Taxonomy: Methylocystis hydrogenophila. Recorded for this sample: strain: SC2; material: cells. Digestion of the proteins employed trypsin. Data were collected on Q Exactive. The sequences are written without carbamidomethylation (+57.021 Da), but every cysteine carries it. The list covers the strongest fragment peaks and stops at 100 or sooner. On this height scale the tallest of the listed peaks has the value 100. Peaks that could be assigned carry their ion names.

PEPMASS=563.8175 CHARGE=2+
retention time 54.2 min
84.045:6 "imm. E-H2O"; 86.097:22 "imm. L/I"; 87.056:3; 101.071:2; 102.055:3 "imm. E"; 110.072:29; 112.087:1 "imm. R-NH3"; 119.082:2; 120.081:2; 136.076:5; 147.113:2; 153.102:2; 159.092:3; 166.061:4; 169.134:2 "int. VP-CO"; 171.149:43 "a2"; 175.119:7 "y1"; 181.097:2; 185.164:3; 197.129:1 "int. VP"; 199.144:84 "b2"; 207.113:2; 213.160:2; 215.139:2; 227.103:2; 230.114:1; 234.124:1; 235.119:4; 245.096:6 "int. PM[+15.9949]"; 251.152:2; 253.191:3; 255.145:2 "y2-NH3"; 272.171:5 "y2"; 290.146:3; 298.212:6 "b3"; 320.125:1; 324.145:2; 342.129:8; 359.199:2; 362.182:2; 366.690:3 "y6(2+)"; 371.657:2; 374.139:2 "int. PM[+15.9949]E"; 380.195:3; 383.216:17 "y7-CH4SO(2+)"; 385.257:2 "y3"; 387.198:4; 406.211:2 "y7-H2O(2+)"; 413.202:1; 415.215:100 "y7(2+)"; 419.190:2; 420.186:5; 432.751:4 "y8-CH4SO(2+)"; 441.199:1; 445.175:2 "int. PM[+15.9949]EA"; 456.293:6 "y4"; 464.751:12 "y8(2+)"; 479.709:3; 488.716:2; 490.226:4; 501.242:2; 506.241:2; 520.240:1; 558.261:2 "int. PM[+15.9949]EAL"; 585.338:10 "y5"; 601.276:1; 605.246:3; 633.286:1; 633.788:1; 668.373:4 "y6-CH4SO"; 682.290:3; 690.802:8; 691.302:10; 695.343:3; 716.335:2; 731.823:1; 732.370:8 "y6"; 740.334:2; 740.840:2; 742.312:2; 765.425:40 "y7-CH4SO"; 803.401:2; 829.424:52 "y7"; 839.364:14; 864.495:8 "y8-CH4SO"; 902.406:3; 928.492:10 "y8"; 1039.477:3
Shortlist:
  VVVPM[+15.9949]EALPR | 99%
Mods: oxidation on M5 | Backbone bonds with an ion: 8 of 9 | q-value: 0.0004 | Measured neutral mass: 1125.620 Da | Residues whose order the peaks leave open: none